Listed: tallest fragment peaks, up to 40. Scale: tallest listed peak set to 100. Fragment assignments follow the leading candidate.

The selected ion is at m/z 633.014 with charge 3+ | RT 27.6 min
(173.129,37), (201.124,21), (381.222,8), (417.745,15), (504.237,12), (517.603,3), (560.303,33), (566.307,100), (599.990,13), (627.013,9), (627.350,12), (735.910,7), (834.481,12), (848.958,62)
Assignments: {"y3+": 381.22, "y7+": 834.48, "y7++": 417.75, "y12++": 735.91, "y14++": 848.96, "y14+++": 566.31, "y15+++": 599.99, "b2+": 201.12, "a2+": 173.13, "precursor-H2O+++": 627.01, "precursor-H2O+++ M+1": 627.35}
Possible peptides:
1. VTPEKQKDHPDLKPHK (fairly high)
Formula: C84H137N25O25
Share of listed intensity explained: 86%
Protein match: Uncharacterized protein (PP_0023, Q88RV6)
Protein's organism: Pseudomonas putida
Observed mass: 1896.020 Da
Residues the ladder does not order: P3-E4, K5-H9, P10-K13, P14-K16

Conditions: Sample source (organism): Pseudomonas putida KT2440. Conditions of this sample: strain: PaW85 (KT2440 isogenic); material: whole cells; genotype: truA deletion; medium: M9 glucose + casamino acids; time: mid-log phase. Peptides were generated by digestion with trypsin. Instrument = LTQ Orbitrap XL.